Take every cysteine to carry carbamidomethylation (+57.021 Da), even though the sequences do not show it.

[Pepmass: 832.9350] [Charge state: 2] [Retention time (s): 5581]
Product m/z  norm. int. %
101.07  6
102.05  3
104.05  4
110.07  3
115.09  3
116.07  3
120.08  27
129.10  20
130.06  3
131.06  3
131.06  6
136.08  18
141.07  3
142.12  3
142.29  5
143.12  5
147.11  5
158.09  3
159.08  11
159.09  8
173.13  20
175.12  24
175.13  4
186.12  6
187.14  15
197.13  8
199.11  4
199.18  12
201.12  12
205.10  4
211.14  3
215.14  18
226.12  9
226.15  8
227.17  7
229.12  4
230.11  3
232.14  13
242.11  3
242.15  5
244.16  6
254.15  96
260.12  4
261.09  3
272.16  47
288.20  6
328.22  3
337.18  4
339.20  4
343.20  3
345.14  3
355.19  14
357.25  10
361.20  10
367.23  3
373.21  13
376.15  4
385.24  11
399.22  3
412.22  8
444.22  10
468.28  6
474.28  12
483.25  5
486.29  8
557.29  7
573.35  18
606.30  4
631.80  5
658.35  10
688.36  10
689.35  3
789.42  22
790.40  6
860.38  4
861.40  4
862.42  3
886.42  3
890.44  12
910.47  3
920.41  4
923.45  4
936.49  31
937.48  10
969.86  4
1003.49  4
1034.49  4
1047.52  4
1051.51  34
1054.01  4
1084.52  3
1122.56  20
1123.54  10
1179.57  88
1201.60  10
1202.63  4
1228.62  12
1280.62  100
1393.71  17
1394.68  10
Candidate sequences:
- GTIITGADFTDVLWR | 0.99
Molecular formula: C76H117N19O23
Calculated mass: 1663.8570 Da
Error: -0.9 ppm
Explained intensity: 63%
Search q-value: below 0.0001
Organism: Marchantia polymorpha
Neutral mass: 1663.855 Da
Peak annotations: {"immonium F": 120.08, "b2-H2O": 141.07, "y1-NH3": 158.09, "b2": 159.08, "immonium W": 159.09, "y1": 175.12, "internal-TI-CO": 187.14, "internal-TI-H2O": 197.13, "internal-II-CO": 199.18, "internal-TI": 215.14, "internal-II": 227.17, "internal-TGA": 230.11, "a3": 244.16, "b3-H2O": 254.15, "b3": 272.16, "internal-TII": 328.22, "internal-TGAD": 345.14, "a4": 357.25, "y2": 361.20, "b4-H2O": 367.23, "b4": 385.24, "b5-H2O": 468.28, "y3": 474.28, "b5": 486.29, "y4": 573.35, "y11-H2O^2": 631.80, "y5": 688.36, "y6": 789.42, "y7": 936.49, "y8-NH3": 1034.49, "y8": 1051.51, "y9": 1122.56, "y10": 1179.57, "y11": 1280.62, "y12": 1393.71}

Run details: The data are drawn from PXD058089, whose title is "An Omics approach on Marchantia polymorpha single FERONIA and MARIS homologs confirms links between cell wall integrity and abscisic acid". The biological material was derived from Marchantia polymorpha. Sample details: run type: fraction series; material: thallus with rhizoids; pooled conditions: Tak-1, Tak-2, Mpfer-1, Mpmri-1; extract: strong cation exchange fractionation; fraction: SCX fraction 8. Digested with trypsin. Peptides were fragmented with HCD and the spectra were recorded on Q Exactive Plus.